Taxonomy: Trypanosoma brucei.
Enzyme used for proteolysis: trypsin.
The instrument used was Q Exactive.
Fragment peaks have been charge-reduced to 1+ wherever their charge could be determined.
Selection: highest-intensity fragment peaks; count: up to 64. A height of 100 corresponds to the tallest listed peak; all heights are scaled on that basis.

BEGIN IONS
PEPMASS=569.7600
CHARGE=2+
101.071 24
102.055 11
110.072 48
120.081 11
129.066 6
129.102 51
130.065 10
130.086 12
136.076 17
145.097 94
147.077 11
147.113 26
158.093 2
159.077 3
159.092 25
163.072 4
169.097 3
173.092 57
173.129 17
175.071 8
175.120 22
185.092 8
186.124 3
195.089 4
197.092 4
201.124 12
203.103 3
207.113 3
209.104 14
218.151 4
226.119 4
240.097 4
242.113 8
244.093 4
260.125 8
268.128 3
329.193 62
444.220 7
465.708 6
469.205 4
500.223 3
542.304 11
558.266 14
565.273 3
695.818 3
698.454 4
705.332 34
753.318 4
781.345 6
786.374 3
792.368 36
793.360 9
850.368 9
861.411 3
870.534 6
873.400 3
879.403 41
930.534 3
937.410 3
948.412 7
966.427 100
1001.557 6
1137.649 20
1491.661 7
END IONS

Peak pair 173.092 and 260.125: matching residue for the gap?
A residue mass of 87.032, that of serine (S), matches the observed gap of 87.033.

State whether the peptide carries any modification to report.
Nope.

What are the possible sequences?
TASSSFNDGPR
ID confidence: confident

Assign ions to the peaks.
120.081  imm F
145.097  a_2
147.077  int(SS-CO)
158.093  y_1-NH3
159.077  int(AS)
173.092  b_2
175.071  int(SS)
175.120  y_1
242.113  b_3-H2O
260.125  b_3
329.193  y_3
444.220  y_4
558.266  y_5
705.332  y_6
792.368  y_7
879.403  y_8
948.412  y_9-H2O
966.427  y_9